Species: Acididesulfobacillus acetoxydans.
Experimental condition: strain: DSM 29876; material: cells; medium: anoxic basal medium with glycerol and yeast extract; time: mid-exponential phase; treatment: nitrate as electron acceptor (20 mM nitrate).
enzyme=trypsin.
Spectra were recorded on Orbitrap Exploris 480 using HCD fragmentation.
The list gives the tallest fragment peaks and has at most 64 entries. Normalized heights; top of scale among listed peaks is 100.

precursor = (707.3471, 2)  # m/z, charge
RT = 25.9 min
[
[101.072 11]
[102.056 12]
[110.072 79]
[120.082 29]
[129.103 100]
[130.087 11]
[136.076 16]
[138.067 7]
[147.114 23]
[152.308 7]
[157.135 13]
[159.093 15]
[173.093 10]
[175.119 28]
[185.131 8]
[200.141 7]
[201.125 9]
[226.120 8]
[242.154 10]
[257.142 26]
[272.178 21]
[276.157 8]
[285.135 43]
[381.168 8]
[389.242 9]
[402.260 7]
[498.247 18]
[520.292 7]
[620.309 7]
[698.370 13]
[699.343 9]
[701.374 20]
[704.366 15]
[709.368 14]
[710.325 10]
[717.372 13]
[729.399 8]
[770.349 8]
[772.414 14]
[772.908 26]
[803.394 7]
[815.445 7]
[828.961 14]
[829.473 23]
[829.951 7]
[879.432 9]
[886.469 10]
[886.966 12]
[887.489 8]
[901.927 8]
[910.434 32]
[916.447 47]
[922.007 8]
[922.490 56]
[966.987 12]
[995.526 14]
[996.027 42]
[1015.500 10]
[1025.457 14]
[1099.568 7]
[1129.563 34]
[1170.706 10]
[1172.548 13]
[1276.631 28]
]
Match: HFNVPDWELEK 99%
Molecular formula: C66H92N16O19; Theoretical neutral mass: 1412.6725 Da; Precursor mass error: +5.1 ppm; Intensity explained: 46%; Backbone bonds with an ion: 7 of 10; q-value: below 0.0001; Protein: Winged helix-turn-helix DNA-binding domain protein (DEACI_2114, A0A8S0XDA1); Protein positions: 86-96; Organism: Acididesulfobacillus acetoxydans; Order not fixed by the main ion series: N3-V4, P5-D6, W7-E8
Annotated peaks:
102.06  E immonium
110.07  H immonium
120.08  F immonium
129.10  y1-H2O
130.09  y1-NH3
147.11  y1
159.09  W immonium
257.14  a2
276.16  y2
285.14  b2
381.17  b3-H2O
389.24  y3
498.25  b4
704.37  y5
710.33  b6
916.45  y7
1025.46  b8
1129.56  y9
1276.63  y10